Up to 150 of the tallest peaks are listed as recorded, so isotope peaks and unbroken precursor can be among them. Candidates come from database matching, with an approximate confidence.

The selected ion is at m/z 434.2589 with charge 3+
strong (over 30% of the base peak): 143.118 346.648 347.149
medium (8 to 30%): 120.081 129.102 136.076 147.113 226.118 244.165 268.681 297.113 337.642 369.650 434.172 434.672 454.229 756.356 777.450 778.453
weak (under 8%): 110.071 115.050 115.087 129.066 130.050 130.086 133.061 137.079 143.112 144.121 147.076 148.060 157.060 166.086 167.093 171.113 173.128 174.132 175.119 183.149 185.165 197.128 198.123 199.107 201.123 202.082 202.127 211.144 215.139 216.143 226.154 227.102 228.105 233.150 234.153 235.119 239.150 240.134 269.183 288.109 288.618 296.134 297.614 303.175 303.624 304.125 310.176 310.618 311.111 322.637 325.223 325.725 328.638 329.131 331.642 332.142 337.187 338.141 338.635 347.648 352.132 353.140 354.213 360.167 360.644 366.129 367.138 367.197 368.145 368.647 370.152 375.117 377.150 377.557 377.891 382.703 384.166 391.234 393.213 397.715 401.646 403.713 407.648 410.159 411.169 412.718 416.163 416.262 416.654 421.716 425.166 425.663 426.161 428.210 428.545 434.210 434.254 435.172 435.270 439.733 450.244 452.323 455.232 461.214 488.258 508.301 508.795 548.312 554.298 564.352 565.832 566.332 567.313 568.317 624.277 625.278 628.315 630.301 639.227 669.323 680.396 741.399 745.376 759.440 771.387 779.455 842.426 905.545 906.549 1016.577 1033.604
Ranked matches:
1) GIPQKPIISGYK | high, 99%
Modifications: none | Formula: C61H101N15O16 | Calculated mass: 1299.7551 Da | Matched intensity: 28% | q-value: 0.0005 | From protein: Cell adhesion molecule 3 (CADM3, A0A3Q1M7P7) | Position in protein: 165-176 | Measured neutral mass: 1299.755 Da
Annotated peaks: y1-H2O 129.102; y1-NH3 130.086; immonium Y 136.076; immonium Y isotope 137.079; a2 143.118; a2 isotope 144.121; y2-NH3++ 147.076; y1 147.113; b2 171.113; y2 310.176; int. PQK 354.213; y3 367.197; y10+++ 377.557; y10+++ isotope 377.891; int. KPII 452.323; y4 454.229; y4 isotope 455.232; y9-H2O++ 508.301; y9-NH3++ 508.795; int. PQKPI 564.352; y10++ 565.832; y10++ isotope 566.332; y5 567.313; y5 isotope 568.317; y6 680.396; y7-H2O 759.440; y7 777.450; y7 isotope 778.453; y7 2nd isotope 779.455; y8 905.545; y8 isotope 906.549; y9-NH3 1016.577; y9 1033.604

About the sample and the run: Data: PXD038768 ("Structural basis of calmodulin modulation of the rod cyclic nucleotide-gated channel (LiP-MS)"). Taxon: Bos taurus. Sample details: material: rod outer segment membranes. The peptides result from digestion with trypsin. Spectra were acquired by HCD fragmentation; the instrument was Orbitrap Exploris 480.